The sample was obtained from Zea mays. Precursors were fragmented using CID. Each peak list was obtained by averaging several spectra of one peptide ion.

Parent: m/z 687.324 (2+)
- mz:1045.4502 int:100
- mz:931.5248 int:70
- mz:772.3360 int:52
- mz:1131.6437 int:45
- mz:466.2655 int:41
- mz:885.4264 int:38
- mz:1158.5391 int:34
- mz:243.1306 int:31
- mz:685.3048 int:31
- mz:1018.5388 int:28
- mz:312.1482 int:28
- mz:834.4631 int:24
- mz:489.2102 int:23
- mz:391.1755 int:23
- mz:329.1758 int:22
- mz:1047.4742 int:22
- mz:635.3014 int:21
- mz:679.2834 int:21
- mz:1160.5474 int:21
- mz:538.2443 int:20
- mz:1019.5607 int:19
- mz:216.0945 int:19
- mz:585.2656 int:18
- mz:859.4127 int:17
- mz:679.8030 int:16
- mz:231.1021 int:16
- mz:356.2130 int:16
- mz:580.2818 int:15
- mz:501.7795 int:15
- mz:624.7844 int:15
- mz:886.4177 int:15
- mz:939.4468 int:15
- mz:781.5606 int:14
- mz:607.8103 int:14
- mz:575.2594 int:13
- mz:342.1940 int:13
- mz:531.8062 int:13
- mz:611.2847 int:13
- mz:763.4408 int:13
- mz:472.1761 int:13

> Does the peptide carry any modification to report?
Yes, the peptide carries carbamidomethylation on C4.

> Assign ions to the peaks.
- y3, 391.1755
- y4, 538.2443
- y5, 685.3048
- y6, 772.3360
- y7, 885.4264
- y8, 1045.4502
- y9, 1158.5391
- b2, 216.0945
- b3, 329.1758
- b4, 489.2102
- b3-NH3, 312.1482
- b4-NH3, 472.1761
- b5-NH3, 585.2656
- y7 isotope, 886.4177

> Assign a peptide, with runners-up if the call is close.
SQIC(cam)LSFFDEK
Match confidence: 99%

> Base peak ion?
The annotation at m/z 1045.4502 is y8, which stands for the last 8 residues (CLSFFDEK), charge 1+.

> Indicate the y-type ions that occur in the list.
y3, y4, y5, y6, y7, y8 and y9.

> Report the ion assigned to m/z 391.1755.
Peak m/z 391.1755 -> y3: the last 3 residues (DEK), charge 1+.